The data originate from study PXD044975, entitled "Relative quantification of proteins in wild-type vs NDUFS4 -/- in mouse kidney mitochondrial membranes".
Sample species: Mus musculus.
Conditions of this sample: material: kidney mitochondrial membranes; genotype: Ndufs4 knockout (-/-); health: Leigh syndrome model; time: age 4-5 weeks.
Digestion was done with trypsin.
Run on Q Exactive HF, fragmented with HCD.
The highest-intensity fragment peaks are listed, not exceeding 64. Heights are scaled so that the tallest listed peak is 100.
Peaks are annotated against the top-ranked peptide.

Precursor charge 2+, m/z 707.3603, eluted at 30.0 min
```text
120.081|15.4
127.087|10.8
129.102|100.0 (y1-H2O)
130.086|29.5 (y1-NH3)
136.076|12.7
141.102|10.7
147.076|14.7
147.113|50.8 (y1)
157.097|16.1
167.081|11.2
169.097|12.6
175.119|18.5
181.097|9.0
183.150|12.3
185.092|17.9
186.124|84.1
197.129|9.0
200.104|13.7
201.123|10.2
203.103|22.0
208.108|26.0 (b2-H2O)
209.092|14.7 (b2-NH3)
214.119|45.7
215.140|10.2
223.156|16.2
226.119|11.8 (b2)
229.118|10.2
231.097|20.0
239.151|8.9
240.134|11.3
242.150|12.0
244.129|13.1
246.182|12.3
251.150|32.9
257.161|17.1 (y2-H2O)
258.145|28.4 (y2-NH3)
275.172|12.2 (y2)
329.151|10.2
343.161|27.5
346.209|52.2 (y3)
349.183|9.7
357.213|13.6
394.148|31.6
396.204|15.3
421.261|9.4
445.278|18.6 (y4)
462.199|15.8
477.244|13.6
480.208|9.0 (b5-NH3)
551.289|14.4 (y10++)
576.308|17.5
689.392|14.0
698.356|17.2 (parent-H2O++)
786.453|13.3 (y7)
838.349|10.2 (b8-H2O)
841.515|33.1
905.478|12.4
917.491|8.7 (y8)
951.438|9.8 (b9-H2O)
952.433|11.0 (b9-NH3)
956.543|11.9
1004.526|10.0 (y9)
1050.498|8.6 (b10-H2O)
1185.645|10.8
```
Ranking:
1) QPSPSMNNLVAQK [high, 99%]
Mods: none
Theoretical neutral mass: 1412.7082 Da
Explained intensity: 39%
Source protein: Hydroxyacyl-coenzyme A dehydrogenase, mitochondrial (Hadh, Q61425)
Residues: 288-300
Neutral mass: 1412.706 Da
Cleavage: one end was not made by the enzyme
Order not fixed by the main ion series: Q1-P2, N7-L9